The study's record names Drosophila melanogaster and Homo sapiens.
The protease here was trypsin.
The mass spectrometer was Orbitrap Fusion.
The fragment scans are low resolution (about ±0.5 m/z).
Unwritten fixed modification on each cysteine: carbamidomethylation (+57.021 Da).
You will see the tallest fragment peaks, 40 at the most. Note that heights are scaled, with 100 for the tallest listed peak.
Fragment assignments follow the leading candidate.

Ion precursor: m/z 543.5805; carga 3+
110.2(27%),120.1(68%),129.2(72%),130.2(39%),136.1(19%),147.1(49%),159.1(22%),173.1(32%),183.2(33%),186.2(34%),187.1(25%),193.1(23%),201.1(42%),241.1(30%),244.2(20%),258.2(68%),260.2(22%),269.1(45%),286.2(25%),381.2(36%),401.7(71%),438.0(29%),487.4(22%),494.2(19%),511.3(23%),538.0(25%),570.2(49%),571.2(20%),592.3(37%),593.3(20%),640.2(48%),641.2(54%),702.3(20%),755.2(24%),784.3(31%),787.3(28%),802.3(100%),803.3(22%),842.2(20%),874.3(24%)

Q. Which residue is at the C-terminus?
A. The residue is lysine (K).

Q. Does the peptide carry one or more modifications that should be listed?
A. No reportable modification.

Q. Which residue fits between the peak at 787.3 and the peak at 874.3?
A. The step is 87.0; serine (S) has residue mass 87.0 and matches it.

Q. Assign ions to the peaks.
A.
y1 +K	147.1
y2 +I	260.2
y4 +NH	511.3
y5 +E	640.2
y6 +F	787.3
y7 +S	874.3
b2 +HM	269.1
b4 +WD	570.2
b5 +A	641.2
b6 +N	755.2
b7 +S	842.2
y4-NH3	494.2
a2	241.1
immonium F	120.1
immonium W	159.1
b4 M+1	571.2

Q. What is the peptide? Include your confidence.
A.
- HMWDANSFENHIK | secure, 99%

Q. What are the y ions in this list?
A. y1, y2, y4, y5, y6 and y7.

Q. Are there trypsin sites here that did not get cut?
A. No.

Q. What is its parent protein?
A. Zinc finger protein on ecdysone puffs (Pep, P41073, Drosophila melanogaster), residues 224 to 236; it is shared, with other genes numbering 1.